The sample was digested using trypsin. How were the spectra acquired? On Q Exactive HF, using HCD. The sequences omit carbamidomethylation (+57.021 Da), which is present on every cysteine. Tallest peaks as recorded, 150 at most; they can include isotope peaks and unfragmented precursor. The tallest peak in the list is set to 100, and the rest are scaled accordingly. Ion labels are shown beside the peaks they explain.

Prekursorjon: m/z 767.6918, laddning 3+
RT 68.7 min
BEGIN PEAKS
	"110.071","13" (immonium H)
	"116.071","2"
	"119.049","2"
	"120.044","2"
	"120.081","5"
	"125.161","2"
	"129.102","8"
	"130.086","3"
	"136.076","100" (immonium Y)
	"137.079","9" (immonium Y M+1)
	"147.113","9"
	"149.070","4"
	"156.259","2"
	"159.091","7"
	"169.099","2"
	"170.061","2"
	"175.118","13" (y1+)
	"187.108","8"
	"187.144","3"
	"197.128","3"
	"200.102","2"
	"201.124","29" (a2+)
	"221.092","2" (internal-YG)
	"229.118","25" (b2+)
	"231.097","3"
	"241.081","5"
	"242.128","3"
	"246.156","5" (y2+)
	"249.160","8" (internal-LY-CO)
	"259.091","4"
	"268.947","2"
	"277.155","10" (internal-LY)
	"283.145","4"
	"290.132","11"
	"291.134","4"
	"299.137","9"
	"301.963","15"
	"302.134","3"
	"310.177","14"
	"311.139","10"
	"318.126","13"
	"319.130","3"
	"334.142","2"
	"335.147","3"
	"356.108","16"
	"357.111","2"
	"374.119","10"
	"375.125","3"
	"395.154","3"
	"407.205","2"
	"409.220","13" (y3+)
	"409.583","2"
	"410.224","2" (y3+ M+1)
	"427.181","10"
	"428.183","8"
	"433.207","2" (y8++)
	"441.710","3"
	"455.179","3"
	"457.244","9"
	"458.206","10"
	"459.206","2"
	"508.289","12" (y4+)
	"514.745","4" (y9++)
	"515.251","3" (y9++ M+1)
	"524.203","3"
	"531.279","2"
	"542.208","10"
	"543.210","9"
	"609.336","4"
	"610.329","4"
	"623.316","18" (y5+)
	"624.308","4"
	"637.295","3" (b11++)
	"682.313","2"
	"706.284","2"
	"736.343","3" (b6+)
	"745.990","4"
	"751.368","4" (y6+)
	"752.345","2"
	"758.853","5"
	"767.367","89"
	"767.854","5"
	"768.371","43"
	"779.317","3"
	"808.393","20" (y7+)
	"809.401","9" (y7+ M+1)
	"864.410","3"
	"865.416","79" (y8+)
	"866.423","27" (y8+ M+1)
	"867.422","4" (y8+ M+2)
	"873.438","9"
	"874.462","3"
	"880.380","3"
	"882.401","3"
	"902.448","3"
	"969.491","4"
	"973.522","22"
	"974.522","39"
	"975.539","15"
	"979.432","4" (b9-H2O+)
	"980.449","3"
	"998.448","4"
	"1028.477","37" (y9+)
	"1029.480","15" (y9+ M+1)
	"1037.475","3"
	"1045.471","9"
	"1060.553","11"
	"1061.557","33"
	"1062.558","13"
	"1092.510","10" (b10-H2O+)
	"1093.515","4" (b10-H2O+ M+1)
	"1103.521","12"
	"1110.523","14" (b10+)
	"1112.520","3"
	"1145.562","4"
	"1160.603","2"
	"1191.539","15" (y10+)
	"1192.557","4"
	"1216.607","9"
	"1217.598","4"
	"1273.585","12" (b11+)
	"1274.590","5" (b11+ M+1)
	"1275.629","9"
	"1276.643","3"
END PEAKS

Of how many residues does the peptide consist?
Length: 20 residues.

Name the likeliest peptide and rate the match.
VEPCHLSSSLYYGGQDVYAR
Match confidence: 0.99
Close rivals: none

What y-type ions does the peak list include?
y1, y2, y3, y4, y5, y6, y7, y8, y9 and y10.